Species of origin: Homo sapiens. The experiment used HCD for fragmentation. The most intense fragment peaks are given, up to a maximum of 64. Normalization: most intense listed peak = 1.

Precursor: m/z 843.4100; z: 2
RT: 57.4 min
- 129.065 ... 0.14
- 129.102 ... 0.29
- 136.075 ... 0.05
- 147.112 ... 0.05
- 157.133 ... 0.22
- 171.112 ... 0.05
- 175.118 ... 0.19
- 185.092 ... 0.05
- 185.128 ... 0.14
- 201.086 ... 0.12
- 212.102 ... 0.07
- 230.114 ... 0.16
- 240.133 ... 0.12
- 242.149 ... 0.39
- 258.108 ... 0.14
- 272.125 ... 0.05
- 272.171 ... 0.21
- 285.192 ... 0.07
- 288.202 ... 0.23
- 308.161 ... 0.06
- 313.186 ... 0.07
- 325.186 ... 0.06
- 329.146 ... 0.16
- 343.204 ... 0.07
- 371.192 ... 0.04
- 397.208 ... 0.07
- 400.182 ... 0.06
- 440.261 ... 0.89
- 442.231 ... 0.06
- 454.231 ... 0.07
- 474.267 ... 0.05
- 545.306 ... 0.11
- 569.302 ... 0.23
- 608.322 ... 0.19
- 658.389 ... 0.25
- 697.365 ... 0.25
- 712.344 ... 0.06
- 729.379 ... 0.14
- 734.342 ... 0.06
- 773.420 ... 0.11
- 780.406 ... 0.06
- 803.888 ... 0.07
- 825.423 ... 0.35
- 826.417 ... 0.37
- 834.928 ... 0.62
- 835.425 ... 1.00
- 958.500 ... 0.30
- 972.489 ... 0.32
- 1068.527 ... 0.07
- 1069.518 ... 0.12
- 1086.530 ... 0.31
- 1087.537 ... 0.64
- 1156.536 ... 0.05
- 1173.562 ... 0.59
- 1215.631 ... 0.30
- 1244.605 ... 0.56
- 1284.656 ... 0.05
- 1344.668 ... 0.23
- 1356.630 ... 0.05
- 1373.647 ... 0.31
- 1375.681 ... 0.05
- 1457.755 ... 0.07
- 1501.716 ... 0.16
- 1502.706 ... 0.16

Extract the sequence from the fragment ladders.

The precursor at m/z 843.4100, charge 2+, has a neutral mass of 1684.805 Da.

Stepping through the y ions from the C-terminus, beginning from water plus a proton (19.018):
y1 175.118: +156.100 = R
y2 272.171: +97.053 = P
y3 343.204: +71.033 = A
y4 440.261: +97.057 = P
y5 569.302: +129.041 = E
y6 697.365: +128.063 = Q
y7 825.423: +128.058 = Q
y8 972.489: +147.066 = F
y9 1086.530: +114.041 = N
y10 1173.562: +87.032 = S
y11 1244.605: +71.043 = A
y12 1373.647: +129.042 = E
The last y ion falls 312.17 short of MH+, which corresponds to an unresolved gap

b ions read from the N-terminal end; the starting point is a proton (1.007):
b2 185.128: +184.121 = a gap that could be A + L/I
b3 242.149: +57.021 = G
b4 313.186: +71.037 = A
b5 442.231: +129.045 = E

Partial sequence: <184.121>GAEASNFQQEPAPR.

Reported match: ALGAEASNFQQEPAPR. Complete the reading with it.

184.121 = AL (calculated 184.121)
The peptide's calculated mass is 1684.817 Da.

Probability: 90%
Assigned peaks: 175.118 = y1 +R; 272.171 = y2 +P; 343.204 = y3 +A; 440.261 = y4 +P; 569.302 = y5 +E; 697.365 = y6 +Q; 825.423 = y7 +Q; 972.489 = y8 +F; 1086.530 = y9 +N; 1173.562 = y10 +S; 1244.605 = y11 +A; 1373.647 = y12 +E; 185.128 = b2 +AL; 242.149 = b3 +G; 313.186 = b4 +A; 442.231 = b5 +E; 1068.527 = y9-H2O; 1156.536 = y10-NH3; 157.133 = a2; 285.192 = a4; 129.065 = int. GA; 171.112 = int. LG; 201.086 = int. AE; 230.114 = int. QE-CO; 258.108 = int. QE; 272.125 = int. AEA; 329.146 = int. GAEA; 371.192 = int. LGAE